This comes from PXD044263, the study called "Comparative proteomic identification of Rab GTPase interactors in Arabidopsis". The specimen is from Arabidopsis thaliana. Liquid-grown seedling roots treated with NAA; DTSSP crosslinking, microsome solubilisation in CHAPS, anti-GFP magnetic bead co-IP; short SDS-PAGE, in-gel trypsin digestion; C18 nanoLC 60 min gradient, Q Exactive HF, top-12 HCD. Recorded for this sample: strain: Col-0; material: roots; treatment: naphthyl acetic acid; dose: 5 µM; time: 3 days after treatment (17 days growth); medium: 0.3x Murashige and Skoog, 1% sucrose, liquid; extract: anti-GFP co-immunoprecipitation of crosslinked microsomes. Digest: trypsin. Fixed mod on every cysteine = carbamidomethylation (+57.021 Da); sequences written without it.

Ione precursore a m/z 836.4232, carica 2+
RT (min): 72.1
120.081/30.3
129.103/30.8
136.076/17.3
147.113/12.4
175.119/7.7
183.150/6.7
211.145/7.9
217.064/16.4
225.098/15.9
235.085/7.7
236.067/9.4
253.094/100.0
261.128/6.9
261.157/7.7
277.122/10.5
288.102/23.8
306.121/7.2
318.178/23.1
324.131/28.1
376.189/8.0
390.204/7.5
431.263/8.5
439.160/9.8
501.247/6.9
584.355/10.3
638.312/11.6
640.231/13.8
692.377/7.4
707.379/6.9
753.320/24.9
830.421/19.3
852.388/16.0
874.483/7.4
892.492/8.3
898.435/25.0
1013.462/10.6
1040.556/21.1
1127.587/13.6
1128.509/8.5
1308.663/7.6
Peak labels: 147.113 = y1+ | 261.157 = y2+ | 318.178 = y3+ | 431.263 = y4+ | 707.379 = y6+ | 253.094 = b2+ | 324.131 = b3+ | 439.160 = b4+ | 640.231 = b6+ | 753.320 = b7+ | 852.388 = b8+ | 1128.509 = b10+ | 129.103 = y1-H2O+ | 235.085 = b2-H2O+ | 306.121 = b3-H2O+ | 225.098 = a2+ | 277.122 = internal IM[Dioxidation] | 376.189 = internal VIM[Dioxidation] | 390.204 = internal IM[Dioxidation]L
Ranked matches:
1. DHADSNIVIM[Dioxidation]LIGNK (prob. 90%)
Calculated mass: 1670.8298 Da; Explained intensity: 56%; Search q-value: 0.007; Neutral mass: 1670.832 Da; Order taken from the database: D1-H2, S5-N6